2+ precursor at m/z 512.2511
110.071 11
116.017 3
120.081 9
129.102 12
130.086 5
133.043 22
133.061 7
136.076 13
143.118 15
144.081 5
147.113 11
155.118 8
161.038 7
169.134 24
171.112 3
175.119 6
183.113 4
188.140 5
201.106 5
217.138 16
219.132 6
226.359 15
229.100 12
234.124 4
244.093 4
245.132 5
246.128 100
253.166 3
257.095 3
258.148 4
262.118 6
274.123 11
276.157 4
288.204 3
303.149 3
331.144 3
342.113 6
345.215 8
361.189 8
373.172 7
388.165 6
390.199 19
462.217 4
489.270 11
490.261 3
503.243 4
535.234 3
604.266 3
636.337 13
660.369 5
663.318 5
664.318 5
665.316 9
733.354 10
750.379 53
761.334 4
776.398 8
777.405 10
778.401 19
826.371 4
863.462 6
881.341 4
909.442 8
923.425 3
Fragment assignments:
ion	m/z
y1 +K	147.113
y2 +E	276.157
y3 +N	390.199
y4 +V	489.270
y5 +F	636.337
y6 +N	750.379
y7 +I	863.462
b2 +C[+57.0215]I	274.123
b3 +N	388.165
b4 +F	535.234
y1-18	129.102
y1-17	130.086
y2-18	258.148
y3-17	373.172
y6-17	733.354
a1	133.043
a2	246.128
parent-18(2+)	503.243
internal NF-28	234.124
internal NE	244.093
internal NF	262.118
internal NFV	361.189
imm. F	120.081
Assignment: C[+57.0215]INFVNEK - confident, 99%
Chemical formula: C44H70N12O14S | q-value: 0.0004 | Neutral mass: 1022.488 Da | Cleavage: one end was not made by the enzyme | Residues whose order the peaks leave open: none

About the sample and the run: Sampled organism(s): Homo sapiens. Sample details: strain: MCF7; material: cells; extract: pan-14-3-3 immunoprecipitation. The sample was digested using trypsin. Instrument used: Orbitrap Exploris 480. Fragmentation used: HCD.